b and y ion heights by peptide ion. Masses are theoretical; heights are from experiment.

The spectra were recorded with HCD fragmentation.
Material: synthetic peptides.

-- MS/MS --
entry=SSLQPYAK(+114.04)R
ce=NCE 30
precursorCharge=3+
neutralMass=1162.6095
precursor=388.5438
|| peak_mz || norm. int. || ion ||
|| 175.071 || 220 || b2 ||
|| 175.119 || 280 || y1 ||
|| 288.155 || 80 || b3 ||
|| 374.709 || 420 || y5^2+ ||
|| 416.214 || 120 || b4 ||
|| 417.257 || 240 || y2 ||
|| 488.294 || 999 || y3 ||
|| 495.256 || 30 || b8^2+ ||
|| 513.267 || 60 || b5 ||
|| 651.357 || 649 || y4 ||
|| 748.410 || 999 || y5 ||
|| 876.469 || 30 || y6 ||

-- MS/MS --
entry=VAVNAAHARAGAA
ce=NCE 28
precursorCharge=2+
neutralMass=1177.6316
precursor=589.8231
|| peak_mz || norm. int. || ion ||
|| 161.092 || 30 || y2 ||
|| 171.113 || 320 || b2 ||
|| 270.181 || 130 || b3 ||
|| 289.151 || 30 || y4 ||
|| 327.178 || 30 || y7^2+ ||
|| 362.696 || 30 || y8^2+ ||
|| 384.224 || 90 || b4 ||
|| 398.215 || 40 || y9^2+ ||
|| 445.252 || 150 || y5 ||
|| 445.751 || 80 || b9^2+ ||
|| 455.236 || 569 || y10^2+ ||
|| 481.270 || 120 || b10^2+ ||
|| 504.770 || 999 || y11^2+ ||
|| 509.781 || 130 || b11^2+ ||
|| 516.289 || 350 || y6 ||
|| 526.298 || 80 || b6 ||
|| 540.289 || 470 || y12^2+ ||
|| 545.299 || 420 || b12^2+ ||
|| 653.348 || 619 || y7 ||
|| 663.357 || 160 || b7 ||
|| 724.385 || 539 || y8 ||
|| 734.394 || 80 || b8 ||
|| 795.422 || 270 || y9 ||
|| 890.495 || 30 || b9 ||
|| 909.465 || 470 || y10 ||
|| 1008.533 || 140 || y11 ||

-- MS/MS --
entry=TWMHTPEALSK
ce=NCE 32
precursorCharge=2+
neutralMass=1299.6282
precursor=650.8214
|| peak_mz || norm. int. || ion ||
|| 147.113 || 440 || y1 ||
|| 234.145 || 589 || y2 ||
|| 288.134 || 999 || b2 ||
|| 347.229 || 140 || y3 ||
|| 418.266 || 170 || y4 ||
|| 419.175 || 30 || b3 ||
|| 441.738 || 220 || y8^2+ ||
|| 477.711 || 40 || b8^2+ ||
|| 507.258 || 220 || y9^2+ ||
|| 547.309 || 40 || y5 ||
|| 556.234 || 190 || b4 ||
|| 600.298 || 80 || y10^2+ ||
|| 644.361 || 869 || y6 ||
|| 657.281 || 310 || b5 ||
|| 745.409 || 539 || y7 ||
|| 882.468 || 440 || y8 ||
|| 954.414 || 160 || b8 ||
|| 1013.508 || 330 || y9 ||
|| 1067.498 || 70 || b9 ||
|| 1154.530 || 30 || b10 ||

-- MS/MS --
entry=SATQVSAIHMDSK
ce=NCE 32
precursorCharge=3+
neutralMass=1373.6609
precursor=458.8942
|| peak_mz || norm. int. || ion ||
|| 147.113 || 210 || y1 ||
|| 159.076 || 509 || b2 ||
|| 234.145 || 999 || y2 ||
|| 260.124 || 80 || b3 ||
|| 309.139 || 140 || y5^2+ ||
|| 349.172 || 120 || y3 ||
|| 365.681 || 80 || y6^2+ ||
|| 388.183 || 20 || b4 ||
|| 401.200 || 90 || y7^2+ ||
|| 444.716 || 350 || y8^2+ ||
|| 480.212 || 300 || y4 ||
|| 487.251 || 20 || b5 ||
|| 494.250 || 300 || y9^2+ ||
|| 558.279 || 50 || y10^2+ ||
|| 608.803 || 70 || y11^2+ ||
|| 617.271 || 579 || y5 ||
|| 730.355 || 220 || y6 ||
|| 801.392 || 180 || y7 ||
|| 888.424 || 490 || y8 ||
|| 987.493 || 300 || y9 ||

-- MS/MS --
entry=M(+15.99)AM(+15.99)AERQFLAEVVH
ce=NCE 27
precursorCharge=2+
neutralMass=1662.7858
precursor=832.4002
|| peak_mz || norm. int. || ion ||
|| 156.077 || 999 || y1 ||
|| 219.080 || 20 || b2 ||
|| 255.145 || 420 || y2 ||
|| 354.214 || 100 || y3 ||
|| 366.115 || 20 || b3 ||
|| 483.256 || 60 || y4 ||
|| 499.215 || 60 || b8^2+ ||
|| 554.293 || 50 || y5 ||
|| 555.757 || 130 || b9^2+ ||
|| 591.276 || 180 || b10^2+ ||
|| 655.797 || 420 || b11^2+ ||
|| 667.377 || 20 || y6 ||
|| 705.331 || 100 || b12^2+ ||
|| 723.364 || 20 || y12^2+ ||
|| 754.865 || 50 || b13^2+ ||
|| 814.446 || 10 || y7 ||
|| 850.355 || 20 || b7 ||
|| 997.423 || 30 || b8 ||
|| 1110.507 || 50 || b9 ||
|| 1181.544 || 40 || b10 ||
|| 1310.587 || 80 || b11 ||
|| 1409.655 || 120 || b12 ||
|| 1445.721 || 80 || y12 ||
|| 1508.724 || 220 || b13 ||

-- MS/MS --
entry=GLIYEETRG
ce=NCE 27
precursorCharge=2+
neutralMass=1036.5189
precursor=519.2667
|| peak_mz || norm. int. || ion ||
|| 171.113 || 110 || b2 ||
|| 232.140 || 10 || y2 ||
|| 284.197 || 170 || b3 ||
|| 333.188 || 60 || y3 ||
|| 377.672 || 50 || y6^2+ ||
|| 434.214 || 120 || y7^2+ ||
|| 447.260 || 20 || b4 ||
|| 462.231 || 140 || y4 ||
|| 591.273 || 440 || y5 ||
|| 754.337 || 999 || y6 ||
|| 867.421 || 220 || y7 ||

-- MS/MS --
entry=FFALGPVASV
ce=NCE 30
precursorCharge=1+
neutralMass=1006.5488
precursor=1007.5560
|| peak_mz || norm. int. || ion ||
|| 205.118 || 50 || y2 ||
|| 276.155 || 160 || y3 ||
|| 295.144 || 480 || b2 ||
|| 366.181 || 839 || b3 ||
|| 472.277 || 999 || y5 ||
|| 479.265 || 40 || b4 ||
|| 529.298 || 470 || y6 ||
|| 536.287 || 140 || b5 ||
|| 633.340 || 90 || b6 ||
|| 642.382 || 170 || y7 ||
|| 713.419 || 70 || y8 ||
|| 732.408 || 150 || b7 ||
|| 803.445 || 130 || b8 ||
|| 890.477 || 30 || b9 ||

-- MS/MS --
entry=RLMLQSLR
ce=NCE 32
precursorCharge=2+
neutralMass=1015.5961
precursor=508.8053
|| peak_mz || norm. int. || ion ||
|| 175.119 || 999 || y1 ||
|| 270.192 || 50 || b2 ||
|| 288.203 || 70 || y2 ||
|| 321.691 || 70 || b5^2+ ||
|| 365.207 || 70 || b6^2+ ||
|| 375.235 || 60 || y3 ||
|| 401.233 || 120 || b3 ||
|| 503.294 || 100 || y4 ||
|| 514.317 || 240 || b4 ||
|| 616.378 || 160 || y5 ||
|| 642.376 || 400 || b5 ||
|| 729.408 || 519 || b6 ||
|| 747.418 || 500 || y6 ||
|| 842.492 || 470 || b7 ||
|| 860.502 || 739 || y7 ||

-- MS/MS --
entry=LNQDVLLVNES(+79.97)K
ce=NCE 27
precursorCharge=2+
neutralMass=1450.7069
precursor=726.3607
|| peak_mz || norm. int. || ion ||
|| 147.113 || 320 || y1 ||
|| 228.134 || 430 || b2 ||
|| 356.193 || 180 || b3 ||
|| 471.220 || 210 || b4 ||
|| 557.197 || 629 || y4 ||
|| 570.288 || 360 || b5 ||
|| 612.797 || 120 || y10^2+ ||
|| 656.265 || 599 || y5 ||
|| 669.819 || 150 || y11^2+ ||
|| 683.372 || 210 || b6 ||
|| 769.349 || 599 || y6 ||
|| 796.456 || 140 || b7 ||
|| 882.433 || 999 || y7 ||
|| 981.502 || 270 || y8 ||
|| 1096.529 || 519 || y9 ||
|| 1224.587 || 130 || y10 ||

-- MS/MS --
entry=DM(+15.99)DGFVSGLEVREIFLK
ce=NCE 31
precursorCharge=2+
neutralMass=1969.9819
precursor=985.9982
|| peak_mz || norm. int. || ion ||
|| 147.113 || 409 || y1 ||
|| 260.197 || 409 || y2 ||
|| 263.070 || 318 || b2 ||
|| 378.097 || 227 || b3 ||
|| 407.265 || 454 || y3 ||
|| 435.118 || 318 || b4 ||
|| 520.349 || 136 || y4 ||
|| 582.186 || 318 || b5 ||
|| 681.255 || 182 || b6 ||
|| 797.454 || 681 || y14^2+ ||
|| 805.493 || 182 || y6 ||
|| 854.967 || 182 || y15^2+ ||
|| 904.561 || 272 || y7 ||
|| 928.485 || 272 || y16^2+ ||
|| 1033.604 || 227 || y8 ||
|| 1146.688 || 45 || y9 ||
|| 1203.710 || 409 || y10 ||
|| 1290.742 || 999 || y11 ||
|| 1389.810 || 409 || y12 ||

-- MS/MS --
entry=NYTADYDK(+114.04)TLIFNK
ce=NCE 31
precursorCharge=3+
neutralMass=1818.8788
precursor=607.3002
|| peak_mz || norm. int. || ion ||
|| 147.113 || 410 || y1 ||
|| 261.156 || 779 || y2 ||
|| 278.114 || 310 || b2 ||
|| 379.161 || 100 || b3 ||
|| 408.224 || 999 || y3 ||
|| 521.308 || 689 || y4 ||
|| 628.338 || 240 || y9^2+ ||
|| 634.392 || 360 || y5 ||
|| 721.370 || 210 || y11^2+ ||
|| 735.440 || 480 || y6 ||
|| 771.894 || 300 || y12^2+ ||
|| 853.425 || 120 || y13^2+ ||
|| 977.578 || 160 || y7 ||
|| 1092.605 || 240 || y8 ||

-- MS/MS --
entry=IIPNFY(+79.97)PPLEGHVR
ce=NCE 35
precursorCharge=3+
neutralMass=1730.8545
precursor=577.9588
|| peak_mz || norm. int. || ion ||
|| 175.119 || 120 || y1 ||
|| 206.127 || 30 || y3^2+ ||
|| 227.175 || 130 || b2 ||
|| 234.638 || 30 || y4^2+ ||
|| 274.187 || 40 || y2 ||
|| 404.227 || 130 || y7^2+ ||
|| 411.246 || 60 || y3 ||
|| 452.754 || 569 || y8^2+ ||
|| 468.268 || 410 || y4 ||
|| 597.310 || 649 || y5 ||
|| 710.394 || 120 || y6 ||
|| 753.350 || 20 || y12^2+ ||
|| 807.447 || 320 || y7 ||
|| 904.500 || 999 || y8 ||
|| 1147.530 || 110 || y9 ||
|| 1294.598 || 80 || y10 ||

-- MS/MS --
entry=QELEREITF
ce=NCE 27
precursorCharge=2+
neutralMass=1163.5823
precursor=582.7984
|| peak_mz || norm. int. || ion ||
|| 166.086 || 793 || y1 ||
|| 258.108 || 271 || b2 ||
|| 267.134 || 999 || y2 ||
|| 371.193 || 54 || b3 ||
|| 380.218 || 22 || y3 ||
|| 393.193 || 65 || b6^2+ ||
|| 449.735 || 87 || b7^2+ ||
|| 500.259 || 217 || b8^2+ ||
|| 509.261 || 22 || y4 ||
|| 665.362 || 163 || y5 ||
|| 785.379 || 152 || b6 ||
|| 794.404 || 304 || y6 ||
|| 898.463 || 532 || b7 ||
|| 907.488 || 760 || y7 ||
|| 999.511 || 206 || b8 ||
|| 1036.531 || 152 || y8 ||